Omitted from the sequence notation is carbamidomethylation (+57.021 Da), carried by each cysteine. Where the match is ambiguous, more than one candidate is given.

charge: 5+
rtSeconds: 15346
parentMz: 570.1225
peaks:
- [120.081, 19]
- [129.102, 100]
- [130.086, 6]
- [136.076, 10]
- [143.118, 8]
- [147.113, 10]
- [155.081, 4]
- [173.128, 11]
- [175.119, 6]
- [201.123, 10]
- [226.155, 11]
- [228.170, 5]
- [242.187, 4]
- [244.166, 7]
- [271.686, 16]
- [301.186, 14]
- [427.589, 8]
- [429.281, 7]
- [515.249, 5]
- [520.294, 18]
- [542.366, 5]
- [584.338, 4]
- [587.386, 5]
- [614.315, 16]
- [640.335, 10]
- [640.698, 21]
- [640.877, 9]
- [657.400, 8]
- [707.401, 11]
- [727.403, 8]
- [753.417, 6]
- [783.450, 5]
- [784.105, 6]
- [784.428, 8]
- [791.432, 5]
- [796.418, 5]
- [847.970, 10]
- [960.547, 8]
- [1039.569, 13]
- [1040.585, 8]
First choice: VKGDVDISLPKLEGDLKGPEVDIKGPK (prob. 0.99)
PTMs: none
Molecular formula: C127H216N32O41
Monoisotopic mass: 2845.5801 Da
Mass error: -1.4 ppm
Residues the ladder does not order: V1-K2, G3-V5, S8-L9, P10-K11, E13-D15, G18-V21
What each peak is:
ion	m/z
y1-H2O	129.102
y1-NH3	130.086
y1	147.113
int(GP)	155.081
int(IS-CO)	173.128
int(IS)	201.123
y2-H2O	226.155
b2	228.170
int(KL)	242.187
y2	244.166
y5(2+)	271.686
y3	301.186
y12(3+)	427.589
y4	429.281
y10(2+)	520.294
y5	542.366
y11(2+)	584.338
b6	614.315
int(PKLEGD)	640.335
y18(3+)	640.698
y12(2+)	640.877
y6	657.400
y20(3+)	707.401
b7	727.403
y22(3+)	783.450
y15(2+)	791.432
b8-H2O	796.418
y16(2+)	847.970
y18(2+)	960.547
y10	1039.569

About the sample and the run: The origin of the sample is Homo sapiens. Conditions of this sample: material: cell line; strain: PEO1. Digested with trypsin. Dissociation method: HCD.